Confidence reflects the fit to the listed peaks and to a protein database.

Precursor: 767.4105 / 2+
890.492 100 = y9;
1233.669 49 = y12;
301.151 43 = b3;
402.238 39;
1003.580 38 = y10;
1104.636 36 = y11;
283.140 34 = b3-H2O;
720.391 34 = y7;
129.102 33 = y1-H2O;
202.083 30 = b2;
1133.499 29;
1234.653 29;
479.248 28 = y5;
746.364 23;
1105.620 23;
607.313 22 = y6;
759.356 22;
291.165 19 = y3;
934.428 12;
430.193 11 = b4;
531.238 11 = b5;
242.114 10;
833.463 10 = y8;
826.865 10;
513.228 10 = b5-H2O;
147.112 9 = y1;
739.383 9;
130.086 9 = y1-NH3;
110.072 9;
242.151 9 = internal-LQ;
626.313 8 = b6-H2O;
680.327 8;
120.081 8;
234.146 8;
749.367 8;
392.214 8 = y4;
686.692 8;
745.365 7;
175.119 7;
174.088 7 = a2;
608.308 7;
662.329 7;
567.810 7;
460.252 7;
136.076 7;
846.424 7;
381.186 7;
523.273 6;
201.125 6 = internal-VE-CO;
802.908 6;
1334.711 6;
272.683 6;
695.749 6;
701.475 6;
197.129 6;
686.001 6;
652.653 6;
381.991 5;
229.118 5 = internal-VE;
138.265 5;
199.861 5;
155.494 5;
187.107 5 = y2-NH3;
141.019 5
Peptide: NSVETIGLLQSTSGK, probability 99%
Chemical formula: C64H112N18O25 | Theoretical neutral mass: 1532.8046 Da | Precursor mass error: +1.2 ppm | Share of listed intensity explained: 59% | Protein match: Zinc finger protein 281 (ZNF281, Q9Y2X9) | Location: 509-523 | Neutral mass: 1532.806 Da

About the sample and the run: Material from Homo sapiens was analysed. Experimental condition: strain: U2OS; extract: His10-SUMO-2 conjugate purification (denaturing). How were the ions fragmented? By HCD.